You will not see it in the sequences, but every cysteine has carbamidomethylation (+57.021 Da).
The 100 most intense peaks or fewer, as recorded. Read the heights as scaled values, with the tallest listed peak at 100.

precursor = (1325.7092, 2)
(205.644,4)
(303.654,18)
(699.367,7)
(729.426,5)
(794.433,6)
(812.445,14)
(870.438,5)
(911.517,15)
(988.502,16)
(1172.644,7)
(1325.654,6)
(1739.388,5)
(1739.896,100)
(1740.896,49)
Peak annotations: y(7) = 729.426, y(10) +SGD = 988.502, y(18) = 1739.896, y(18)^2 = 870.438, b(7) = 699.367, b(8) +L = 812.445, b(9) +V = 911.517, b(8)-18 = 794.433, y(18) M+1 = 1740.896
Interpretation: LALQGSELVPGENAAVISGDALGELAR
Reliability: possible, 60%
Competing matches: none of these - possible, 40%
Observed mass: 2649.404 Da

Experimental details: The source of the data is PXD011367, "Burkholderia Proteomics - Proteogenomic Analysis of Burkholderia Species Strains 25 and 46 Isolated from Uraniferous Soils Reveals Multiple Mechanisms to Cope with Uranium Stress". Sample source (organism): Burkholderia sp. H5.7(2011). The sample: strain: SRS-46; genome: SAMN08567954; material: cells; treatment: uranyl nitrate; dose: 1000 µM uranium; time: 1 day; medium: 4 M medium with 0.04% yeast extract. Digested with trypsin. Run on Q Exactive.